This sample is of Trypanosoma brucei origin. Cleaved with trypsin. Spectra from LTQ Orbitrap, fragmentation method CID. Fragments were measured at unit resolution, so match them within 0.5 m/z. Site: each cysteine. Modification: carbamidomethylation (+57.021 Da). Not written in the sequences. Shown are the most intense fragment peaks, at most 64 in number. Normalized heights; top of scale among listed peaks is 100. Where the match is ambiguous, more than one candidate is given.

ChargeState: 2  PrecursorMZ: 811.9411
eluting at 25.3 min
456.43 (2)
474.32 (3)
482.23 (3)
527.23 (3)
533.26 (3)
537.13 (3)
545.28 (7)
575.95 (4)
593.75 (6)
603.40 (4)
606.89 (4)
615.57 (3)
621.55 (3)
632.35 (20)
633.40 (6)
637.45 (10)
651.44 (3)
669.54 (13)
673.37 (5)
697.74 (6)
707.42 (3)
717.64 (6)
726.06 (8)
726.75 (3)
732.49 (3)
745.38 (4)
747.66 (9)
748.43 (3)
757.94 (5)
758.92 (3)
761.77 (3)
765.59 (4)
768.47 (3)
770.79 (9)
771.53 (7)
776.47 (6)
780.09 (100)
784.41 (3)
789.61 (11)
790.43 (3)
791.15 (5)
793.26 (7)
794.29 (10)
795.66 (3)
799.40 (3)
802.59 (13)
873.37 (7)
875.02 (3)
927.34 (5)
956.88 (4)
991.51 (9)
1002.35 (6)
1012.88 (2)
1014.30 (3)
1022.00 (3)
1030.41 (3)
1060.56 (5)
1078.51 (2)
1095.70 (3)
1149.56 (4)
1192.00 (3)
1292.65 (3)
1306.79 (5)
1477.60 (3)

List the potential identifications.
TAISTM(ox)EKLSPTSLK
Confidence: confident

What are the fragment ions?
632.35 y6, 669.54 y12(2+), 802.59 p-H2O(2+), 991.51 b9, 726.06 y13(2+), 545.28 y5, 633.40 y6 M+1, 1060.56 b10-H2O, 1149.56 y10, 745.38 y7, 527.23 y5-H2O, 474.32 b5, 1078.51 b10

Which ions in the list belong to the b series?
b5, b9 and b10.

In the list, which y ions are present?
y5, y6, y7, y10, y12 and y13.

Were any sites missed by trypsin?
Uncut after K8; total 1.

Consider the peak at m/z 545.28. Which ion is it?
The signal at m/z 545.28 corresponds to y5, namely the last 5 residues (PTSLK), charge 1+.